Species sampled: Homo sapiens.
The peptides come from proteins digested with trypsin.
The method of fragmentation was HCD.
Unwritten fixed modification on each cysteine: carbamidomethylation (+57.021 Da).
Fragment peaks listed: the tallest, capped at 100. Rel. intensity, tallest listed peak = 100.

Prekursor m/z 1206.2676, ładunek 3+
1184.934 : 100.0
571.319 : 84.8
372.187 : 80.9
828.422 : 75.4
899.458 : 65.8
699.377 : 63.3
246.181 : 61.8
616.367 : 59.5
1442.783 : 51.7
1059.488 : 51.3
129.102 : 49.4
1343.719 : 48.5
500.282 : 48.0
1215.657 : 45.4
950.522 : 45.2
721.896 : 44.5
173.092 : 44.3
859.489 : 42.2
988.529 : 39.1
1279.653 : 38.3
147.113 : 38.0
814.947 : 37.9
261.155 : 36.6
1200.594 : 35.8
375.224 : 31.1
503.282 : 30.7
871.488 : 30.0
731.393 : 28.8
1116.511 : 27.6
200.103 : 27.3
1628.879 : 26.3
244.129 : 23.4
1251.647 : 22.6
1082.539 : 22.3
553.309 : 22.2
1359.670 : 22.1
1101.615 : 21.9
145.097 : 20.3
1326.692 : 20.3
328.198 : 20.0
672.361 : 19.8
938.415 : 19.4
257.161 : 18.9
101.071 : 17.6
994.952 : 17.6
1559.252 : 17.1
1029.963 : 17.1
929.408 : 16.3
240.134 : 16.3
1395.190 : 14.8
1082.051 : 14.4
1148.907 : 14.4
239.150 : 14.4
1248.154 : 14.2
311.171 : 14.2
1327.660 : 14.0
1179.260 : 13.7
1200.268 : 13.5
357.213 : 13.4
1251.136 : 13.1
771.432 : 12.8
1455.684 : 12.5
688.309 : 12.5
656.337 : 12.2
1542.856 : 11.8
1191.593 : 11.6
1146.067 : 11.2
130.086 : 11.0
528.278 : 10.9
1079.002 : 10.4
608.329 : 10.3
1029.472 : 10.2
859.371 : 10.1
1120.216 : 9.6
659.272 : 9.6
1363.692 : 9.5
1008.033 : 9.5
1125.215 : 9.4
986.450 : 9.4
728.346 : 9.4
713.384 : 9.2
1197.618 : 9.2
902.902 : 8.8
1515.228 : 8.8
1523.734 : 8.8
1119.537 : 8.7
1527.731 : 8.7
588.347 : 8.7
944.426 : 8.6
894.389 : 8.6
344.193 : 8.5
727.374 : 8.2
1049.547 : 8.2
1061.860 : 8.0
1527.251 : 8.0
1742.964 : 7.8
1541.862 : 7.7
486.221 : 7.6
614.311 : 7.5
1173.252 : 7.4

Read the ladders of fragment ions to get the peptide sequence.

The 3+ precursor ion, m/z 1206.2676, has neutral mass 3615.781 Da.

Stepping through the y ions from the C-terminus, beginning from water plus a proton (19.018):
y1 147.113: +128.095 = K
y2 246.181: +99.068 = V
y3 375.224: +129.043 = E
y4 503.282: +128.058 = Q
y5 616.367: +113.085 = L/I
y6 731.393: +115.026 = D
y7 859.489: +128.096 = K
y8 988.529: +129.040 = E
y9 1101.615: +113.086 = L/I
y10 1215.657: +114.042 = N
y11 1343.719: +128.062 = Q
y12 1442.783: +99.064 = V
y13 1541.862: +99.079 = V
y14 1628.879: +87.017 = S
How far from the last y ion to MH+? 1987.91 = an unassigned stretch

b series, N-terminal end first, starting from the mass of a proton (1.007):
b2 173.092: +172.085 = a gap that could be A + T
b3 244.129: +71.037 = A
b4 372.187: +128.058 = Q
b5 500.282: +128.095 = K
b6 571.319: +71.037 = A
b7 699.377: +128.058 = Q
b8 828.422: +129.045 = E
b9 899.458: +71.036 = A
b10 1059.488: +160.030 = C(+57.02)
b11 1116.511: +57.023 = G
b? 1455.684: +339.173 = an unassigned stretch

Between the cleavages of b 1455.684 and y 1628.879, by the precursor mass: 533.23 = an unassigned stretch

The steps fix (172.085 Da)AQKAQEACG(339.173 Da)(533.23 Da)SVVQNLEKDLQEVK, where a mass stands for residues that they leave open. Each L may be isoleucine.

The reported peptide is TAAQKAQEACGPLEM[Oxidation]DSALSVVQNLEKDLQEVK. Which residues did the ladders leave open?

Gap 172.085 -> TA (172.085)
Gap 339.173 -> PLE (339.179)
Gap 533.23 -> M[Oxidation]DSAL (533.216)
Calculated mass 3615.776 Da; observed 3615.781 Da.

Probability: 99%
Matched peaks: 101.071 [immonium Q], 129.102 [y1-H2O], 130.086 [y1-NH3], 145.097 [a2], 147.113 [y1], 173.092 [b2], 200.103 [int(AQ)], 244.129 [b3], 246.181 [y2], 257.161 [int(QK)], 328.198 [int(AQK)], 344.193 [a4], 357.213 [y3-H2O], 372.187 [b4], 375.224 [y3], 486.221 [int(DLQE)], 500.282 [b5], 503.282 [y4], 553.309 [b6-H2O], 571.319 [b6], 608.329 [y10 2+], 616.367 [y5], 672.361 [y11 2+], 699.377 [b7], 713.384 [y6-H2O], 721.896 [y12 2+], 728.346 [b14 2+], 731.393 [y6], 771.432 [y13 2+], 814.947 [y14 2+], 828.422 [b8], 859.371 [b16 2+], 859.489 [y7], 871.488 [y15 2+], 894.389 [b17-NH3 2+], 899.458 [b9], 902.902 [b17 2+], 929.408 [b18-H2O 2+], 938.415 [b18 2+], 950.522 [y17 2+], 986.450 [b19-NH3 2+], 988.529 [y8], 994.952 [b19 2+], 1008.033 [y18 2+], 1029.472 [b20-H2O 2+], 1029.963 [b20-NH3 2+], 1059.488 [b10], 1079.002 [b21-H2O 2+], 1101.615 [y9], 1116.511 [b11], 1146.067 [y20 2+], 1148.907 [y31 3+], 1184.934 [prec-CH4SO 3+], 1200.268 [prec-H2O 3+], 1200.594 [prec-NH3 3+], 1215.657 [y10], 1251.136 [y22 2+], 1251.647 [y22 2+ iso1], 1279.653 [y23 2+], 1326.692 [y11-NH3], 1343.719 [y11], 1359.670 [y24 2+], 1395.190 [y25 2+], 1442.783 [y12], 1455.684 [b14], 1515.228 [y27-NH3 2+], 1523.734 [y27 2+], 1527.251 [y28-CH4SO 2+], 1541.862 [y13], 1542.856 [y13 iso1], 1559.252 [y28 2+], 1628.879 [y14]